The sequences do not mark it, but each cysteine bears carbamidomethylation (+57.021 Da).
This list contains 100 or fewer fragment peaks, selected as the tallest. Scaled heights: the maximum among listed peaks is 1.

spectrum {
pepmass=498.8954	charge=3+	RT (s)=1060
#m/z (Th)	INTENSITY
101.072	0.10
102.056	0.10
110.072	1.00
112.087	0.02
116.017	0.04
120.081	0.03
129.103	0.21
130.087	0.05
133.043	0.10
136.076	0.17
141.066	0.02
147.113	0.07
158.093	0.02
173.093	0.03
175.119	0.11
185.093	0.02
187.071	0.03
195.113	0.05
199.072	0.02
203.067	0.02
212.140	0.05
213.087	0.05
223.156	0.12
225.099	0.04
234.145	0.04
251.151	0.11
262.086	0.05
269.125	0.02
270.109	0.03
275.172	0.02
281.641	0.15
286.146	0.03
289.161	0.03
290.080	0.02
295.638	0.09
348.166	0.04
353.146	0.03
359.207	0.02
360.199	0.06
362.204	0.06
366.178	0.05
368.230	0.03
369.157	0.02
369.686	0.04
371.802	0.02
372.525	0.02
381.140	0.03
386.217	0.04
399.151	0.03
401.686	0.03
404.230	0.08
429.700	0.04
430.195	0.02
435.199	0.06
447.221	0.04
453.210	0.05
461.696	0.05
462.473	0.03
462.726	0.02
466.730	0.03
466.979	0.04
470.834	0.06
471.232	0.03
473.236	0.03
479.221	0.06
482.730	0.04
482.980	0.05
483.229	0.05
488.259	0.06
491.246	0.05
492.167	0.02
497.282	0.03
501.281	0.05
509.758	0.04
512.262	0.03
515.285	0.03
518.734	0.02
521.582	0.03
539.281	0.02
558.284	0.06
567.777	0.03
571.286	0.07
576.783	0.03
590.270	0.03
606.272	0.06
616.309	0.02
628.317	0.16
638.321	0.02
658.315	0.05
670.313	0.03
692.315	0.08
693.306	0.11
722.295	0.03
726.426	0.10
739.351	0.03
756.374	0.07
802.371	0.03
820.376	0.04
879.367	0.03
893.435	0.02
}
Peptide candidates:
#1 KFQPDGESDESGAK: probable
Calculated monoisotopic mass: 1493.6634 Da | Precursor error: +0.6 ppm | Explained intensity: 20% | Cleavages seen: 9 of 13 | Source protein: Pumilio homolog 3 (Pum3, Q8BKS9) | Location: 92-105 | Measured neutral mass: 1493.664 Da
Peaks accounted for: y1 at 147.113, y3 at 275.172, y4 at 362.204, y5 at 491.246, y6 at 606.272, y7 at 693.306, y9 at 879.367, b3 at 404.230, b4 at 501.281, b5 at 616.309, b7 at 802.371, b7²⁺ at 401.686, y1-H2O at 129.103, y1-NH3 at 130.087, y4-NH3²⁺ at 173.093, y5-H2O at 473.236, b3-H2O at 386.217, immonium Q at 101.072, immonium E at 102.056, immonium F at 120.081

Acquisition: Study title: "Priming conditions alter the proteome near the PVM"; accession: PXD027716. Derived from Mus musculus. Recorded for this sample: strain: T. gondii ME49 expressing GFP and luciferase; material: bone marrow-derived dendritic cells; treatment: Toxoplasma gondii infection; time: 2 h post-infection. Digestion was done with trypsin. Fragmentation: HCD; instrument: Q Exactive HF.